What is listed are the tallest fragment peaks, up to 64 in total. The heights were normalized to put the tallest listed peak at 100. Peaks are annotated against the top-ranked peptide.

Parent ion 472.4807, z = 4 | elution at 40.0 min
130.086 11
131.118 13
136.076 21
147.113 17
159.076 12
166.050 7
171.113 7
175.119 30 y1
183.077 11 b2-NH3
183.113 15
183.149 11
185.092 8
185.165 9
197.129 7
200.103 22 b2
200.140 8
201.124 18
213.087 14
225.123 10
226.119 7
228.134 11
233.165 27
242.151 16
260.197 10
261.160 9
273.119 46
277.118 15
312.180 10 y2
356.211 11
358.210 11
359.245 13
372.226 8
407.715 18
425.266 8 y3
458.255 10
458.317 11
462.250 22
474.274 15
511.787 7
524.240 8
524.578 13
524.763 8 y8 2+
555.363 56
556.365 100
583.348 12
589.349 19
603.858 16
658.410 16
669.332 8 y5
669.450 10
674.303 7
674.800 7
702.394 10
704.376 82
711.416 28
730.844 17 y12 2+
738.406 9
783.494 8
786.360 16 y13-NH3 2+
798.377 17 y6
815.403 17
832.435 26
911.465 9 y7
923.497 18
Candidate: AQVQLDSD(-18.01)HLEEDIHR
Assignment confidence: 40%
Alternatives: AQVQLD(-18.01)SDHLEEDIHR (prob. 40%); AQVQLDS(-18.01)DHLEEDIHR (prob. 15%)
Neutral mass: 1885.894 Da

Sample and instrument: The study's record names Homo sapiens and Mus musculus. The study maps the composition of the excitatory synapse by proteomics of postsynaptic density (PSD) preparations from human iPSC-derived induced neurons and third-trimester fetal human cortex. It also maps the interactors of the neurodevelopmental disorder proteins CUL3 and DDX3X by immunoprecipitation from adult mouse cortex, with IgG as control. Conditions of this sample: strain: hiPSC-derived induced neurons; material: induced neurons; time: 3 weeks; extract: postsynaptic density fraction. Proteins were proteolysed with trypsin. Instrument: Q Exactive (fragmentation by HCD).